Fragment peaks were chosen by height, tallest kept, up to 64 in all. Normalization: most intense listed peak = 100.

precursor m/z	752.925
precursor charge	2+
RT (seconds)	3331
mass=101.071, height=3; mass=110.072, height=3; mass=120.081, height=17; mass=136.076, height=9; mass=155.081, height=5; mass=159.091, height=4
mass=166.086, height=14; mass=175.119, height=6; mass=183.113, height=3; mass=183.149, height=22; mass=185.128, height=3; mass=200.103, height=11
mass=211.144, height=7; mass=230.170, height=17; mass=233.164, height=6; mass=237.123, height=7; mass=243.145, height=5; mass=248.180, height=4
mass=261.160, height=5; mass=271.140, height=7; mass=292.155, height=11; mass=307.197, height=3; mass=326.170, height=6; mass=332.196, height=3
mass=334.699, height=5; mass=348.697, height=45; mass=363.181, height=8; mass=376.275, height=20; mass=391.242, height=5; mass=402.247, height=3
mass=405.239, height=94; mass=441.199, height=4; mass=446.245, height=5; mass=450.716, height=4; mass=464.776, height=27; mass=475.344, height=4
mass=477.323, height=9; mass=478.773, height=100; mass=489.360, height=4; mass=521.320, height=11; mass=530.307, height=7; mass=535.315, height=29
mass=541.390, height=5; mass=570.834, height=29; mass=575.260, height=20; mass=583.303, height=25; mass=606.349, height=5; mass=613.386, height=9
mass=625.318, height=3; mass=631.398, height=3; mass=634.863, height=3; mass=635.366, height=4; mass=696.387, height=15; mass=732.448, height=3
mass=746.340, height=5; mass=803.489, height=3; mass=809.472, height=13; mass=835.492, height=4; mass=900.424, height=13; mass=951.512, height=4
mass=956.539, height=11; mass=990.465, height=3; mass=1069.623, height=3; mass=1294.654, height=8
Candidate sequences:
1. [TMT6plex]-TDHILFIAAGAF 99%
Calculated monoisotopic mass: 1503.8289 Da; Bonds covered: 10 of 11; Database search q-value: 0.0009; Protein match: ATP-dependent protease ATPase subunit HslU (hslU, A0A6P1ZLK7); Location: 335-346; Organism: Oceanidesulfovibrio marinus; Termini: one end was not made by the enzyme
Peak identities:
ion	m/z
b6++	478.773
b8++	570.834
b7++	535.315
b3+	583.303
whole tag	230.170
immonium F	120.081
b4+	696.387
y1+	166.086
b5+	809.472
b6+	956.539
int(AAG)	200.103
y2+	237.123
int(AAGA)	271.140
y10++	530.307
b9++	606.349
b2+	446.245
b10++ 13C	635.366
b10++	634.863
int(FIA)	332.196
b7+	1069.623
immonium H	110.072

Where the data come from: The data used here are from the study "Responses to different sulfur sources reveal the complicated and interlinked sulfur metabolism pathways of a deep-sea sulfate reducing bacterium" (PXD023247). The origin of the sample is Oceanidesulfovibrio marinus. The sample: run type: fraction series; strain: CS1; material: cells. Proteins were proteolysed with trypsin. Setup: Q Exactive Plus, HCD.